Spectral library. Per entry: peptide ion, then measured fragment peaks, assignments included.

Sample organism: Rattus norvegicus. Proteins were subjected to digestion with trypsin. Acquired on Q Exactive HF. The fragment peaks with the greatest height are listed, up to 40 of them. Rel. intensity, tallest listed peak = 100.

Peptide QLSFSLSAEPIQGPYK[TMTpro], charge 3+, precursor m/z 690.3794
768.46 100 y4
711.44 95 y3
451.32 79 y1
614.38 56 y2
999.51 43
183.15 39 internal-PI-CO
1379.68 31
879.49 29 y5-NH3
878.51 27
120.08 23 immonium F
945.47 23 b9-H2O
339.20 22 internal-PIQ
155.08 18 internal-GP
896.52 18 y5
211.14 16 internal-PI
963.48 14 b9
1282.63 14
816.42 14 b8-H2O
745.39 14 b7-H2O
242.15 14 b2
214.16 13 a2
233.13 12
1106.65 12 y7
1185.58 11
1379.81 10
284.12 10
381.18 10
718.34 10
197.13 9
388.29 9
305.21 9 whole tag
136.08 8 immonium Y
329.18 8 b3
266.11 8
528.24 8
311.17 8 b3-H2O
304.13 8
641.82 8
230.17 7
546.26 7 b5-NH3
Match probability: 0.99

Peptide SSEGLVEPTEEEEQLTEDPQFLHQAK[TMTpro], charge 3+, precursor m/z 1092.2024
1272.74 100 y8
787.47 37 y4
2573.27 33 y19
1617.86 27 y11
650.42 20 y3
522.36 17 y2
1387.77 17 y9
1730.94 15 y12
446.22 14 a5
900.56 13 y5
1047.63 12 y6
474.22 12 b5
2556.26 12 y19-NH3
843.34 12
451.32 12 y1
1516.81 10 y10
361.14 10 b4
1117.62 9
1301.54 9
456.21 9 b5-H2O
715.28 9 internal-PTEEEE
1841.98 8 y13-NH3
1988.04 8 y14
586.23 7 internal-PTEEE
2684.30 7 y20-H2O
343.12 7 b4-H2O
457.19 7 internal-EPTE
956.42 7
2117.09 7 y15
1859.00 6 y13
2246.13 6 y16
2702.31 6 y20
568.22 6
697.27 5
573.29 5 b6
439.18 5
438.20 5
372.18 5
310.14 5
751.39 5 internal-PQFLHQ
Match probability: 0.99

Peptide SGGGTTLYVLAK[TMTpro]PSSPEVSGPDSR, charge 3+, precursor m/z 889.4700
1214.57 100 y12
1830.99 28 y15
1717.90 25 y14
1646.87 22 y13
262.15 20 y2
2093.12 19 y17
1930.06 17 y16
388.29 15
879.56 14
617.43 14 internal-LAK[TMTpro]
305.21 11 whole tag
943.45 11 y9
716.50 11 internal-VLAK[TMTpro]
504.35 10 internal-AK[TMTpro]
556.27 8 b7-H2O
538.26 8
1778.06 7
425.18 7
443.19 7 b6-H2O
719.34 6 b8-H2O
1196.55 6 y12-H2O
717.35 6 y7
532.34 5
1674.87 5
2206.21 5 y18
618.28 5 y6
1561.78 4
342.14 4 b5-H2O
1117.51 4 y11
461.30 4
1490.74 4
701.33 4
1030.48 4 y10
992.65 4
818.41 4 b9-H2O
737.35 3 b8
230.17 3
574.28 3 b7
1937.00 3
1773.94 3
Match probability: 0.99

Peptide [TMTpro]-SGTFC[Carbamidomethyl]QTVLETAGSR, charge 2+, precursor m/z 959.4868
1916.96 100
1756.83 35
1761.84 30
1760.84 10
138.06 9
1739.81 6
950.48 6 p-H2O++
204.09 5
323.23 4
1526.73 4 y14
230.17 4
305.21 4 whole tag
491.26 4 y5
451.32 4
937.48 3
175.12 3 y1
1744.83 3
1221.59 3 y11
1613.76 3
110.07 3
548.37 3
1368.66 3 y12
392.25 3 b1
1688.81 2
1685.79 2
1712.80 2
1718.83 2
1086.52 2 b7
168.07 2
733.39 2 y7
1185.59 2 b8
985.47 2 b6
933.50 2 y9
233.18 2
1061.56 2 y10
550.32 2 b3
789.48 2
186.08 2
1427.72 2 b10
697.38 2 b4
Match probability: 0.99

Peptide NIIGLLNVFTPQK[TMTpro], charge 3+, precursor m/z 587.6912
676.43 100 y3
200.14 60 a2
451.32 41 y1
120.08 34 immonium F
228.13 29 b2
579.38 22 y2
562.35 16 y2-NH3
777.48 15 y4
398.24 10 b4
906.54 10 y5-H2O
659.41 9 y3-NH3
511.32 8 b5
155.12 7
183.11 7
284.20 7 internal-IIG
924.55 6 y5
341.22 6 b3
226.12 6 internal-PQ
837.52 6 b8
497.31 6
633.39 6
738.45 5 b7
305.21 5 whole tag
141.10 5
115.09 4
198.08 4
175.12 4
624.41 4 b6
466.30 4
494.30 4 b5-NH3
675.43 4
548.37 4
721.42 4 b7-NH3
388.29 4
327.20 4 internal-LNV
171.11 4 internal-IG
480.28 3
610.39 3
186.12 3
230.17 3
Match probability: 0.99